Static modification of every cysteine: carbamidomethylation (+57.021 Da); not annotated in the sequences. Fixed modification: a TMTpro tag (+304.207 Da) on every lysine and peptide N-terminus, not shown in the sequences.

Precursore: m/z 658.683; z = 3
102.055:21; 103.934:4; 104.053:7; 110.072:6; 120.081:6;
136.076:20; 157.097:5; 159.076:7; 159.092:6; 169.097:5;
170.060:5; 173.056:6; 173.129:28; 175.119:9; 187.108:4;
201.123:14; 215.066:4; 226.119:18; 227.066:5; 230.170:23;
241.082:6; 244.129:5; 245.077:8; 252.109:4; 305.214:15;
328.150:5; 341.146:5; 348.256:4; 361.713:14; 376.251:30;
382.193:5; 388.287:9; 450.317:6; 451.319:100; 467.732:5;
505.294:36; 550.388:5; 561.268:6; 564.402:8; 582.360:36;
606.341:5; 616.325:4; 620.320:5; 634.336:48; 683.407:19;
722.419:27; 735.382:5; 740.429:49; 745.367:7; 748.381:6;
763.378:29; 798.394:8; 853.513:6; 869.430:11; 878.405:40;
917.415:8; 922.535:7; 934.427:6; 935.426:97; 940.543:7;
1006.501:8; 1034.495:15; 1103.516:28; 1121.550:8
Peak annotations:
451.319  y1
582.360  y2
683.407  y3
740.429  y4
853.513  y5
940.543  y6
735.382  y11^2+
376.251  b1
505.294  b2
634.336  b3
763.378  b4
878.405  b5
935.426  b6
1034.495  b7
722.419  y4-H2O
361.713  y4-H2O^2+
922.535  y6-H2O
616.325  b3-H2O
745.367  b4-H2O
917.415  b6-H2O
1103.516  b8-H2O
348.256  a1
1006.501  a7
157.097  internal GV
159.076  internal GT
169.097  internal VS-H2O
173.056  internal DG
173.129  internal SL-CO
187.108  internal VS
201.123  internal SL
226.119  internal GVS-H2O
227.066  internal ED-H2O
244.129  internal GVS
245.077  internal ED
102.055  imm E
104.053  imm M
305.214  intact tag
Peptide matches:
1. AEEEDGVSLGTMK (near certain)
Mods: only the fixed ones
Chemical formula: C71[13C]14H142N16[15N]4O30S
Monoisotopic mass: 1973.0273 Da
Share of listed intensity explained: 80%
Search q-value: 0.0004
Observed mass: 1973.027 Da
Residues whose order the peaks leave open: none

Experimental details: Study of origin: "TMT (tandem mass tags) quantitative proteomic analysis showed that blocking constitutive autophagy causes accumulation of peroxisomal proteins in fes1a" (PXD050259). Source organism: Arabidopsis thaliana. Recorded for this sample: material: seedlings; medium: MS solid medium. The sample was digested using trypsin. Spectra were acquired by HCD fragmentation; the instrument was Q Exactive HF.